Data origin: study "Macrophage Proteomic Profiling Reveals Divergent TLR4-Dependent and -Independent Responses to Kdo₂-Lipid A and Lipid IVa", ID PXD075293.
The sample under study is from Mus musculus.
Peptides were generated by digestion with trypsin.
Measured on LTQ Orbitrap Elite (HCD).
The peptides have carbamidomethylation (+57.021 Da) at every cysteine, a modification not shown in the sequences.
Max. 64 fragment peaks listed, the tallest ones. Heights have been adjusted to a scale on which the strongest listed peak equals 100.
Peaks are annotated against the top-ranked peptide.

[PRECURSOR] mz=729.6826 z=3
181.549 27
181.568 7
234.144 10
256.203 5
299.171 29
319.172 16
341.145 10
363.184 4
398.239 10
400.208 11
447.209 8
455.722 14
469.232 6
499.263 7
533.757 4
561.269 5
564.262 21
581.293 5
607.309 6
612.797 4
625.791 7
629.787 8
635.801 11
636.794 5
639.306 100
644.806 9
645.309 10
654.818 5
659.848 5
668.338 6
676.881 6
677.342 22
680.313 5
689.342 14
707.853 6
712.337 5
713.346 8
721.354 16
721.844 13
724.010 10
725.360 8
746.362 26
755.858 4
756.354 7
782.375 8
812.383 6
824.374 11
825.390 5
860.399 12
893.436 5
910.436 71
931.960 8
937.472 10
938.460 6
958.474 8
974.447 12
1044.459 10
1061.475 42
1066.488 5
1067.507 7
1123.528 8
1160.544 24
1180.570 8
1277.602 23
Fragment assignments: y2 (234.144) | y6 (564.262) | y7 (677.342) | y8 (824.374) | y9 (937.472) | y9(2+) (469.232) | y10 (1066.488) | y10(2+) (533.757) | y11 (1123.528) | y12 (1180.570) | y13 (1277.602) | y13(2+) (639.306) | b4 (499.263) | b6 (725.360) | b6(2+) (363.184) | b7 (782.375) | b8 (910.436) | b8(2+) (455.722) | b11(2+) (561.269) | b12(2+) (625.791) | b14(2+) (755.858) | b15(2+) (812.383) | y13-64(2+) (607.309) | b8-17(2+) (447.209) | b17-18(2+) (860.399) | precursor-17(3+) (724.010) | int(PGGE) (341.145) | b14(2+)+i (756.354)
Rank 1: LNRDPEGQPGGELM[Oxidation]LGGTDSK
Confidence: high
Runners-up: none
Modifications: oxidation on M14; Elemental formula: C89H147N27O35S; Calculated mass: 2186.0274 Da; Observed mass: 2186.026 Da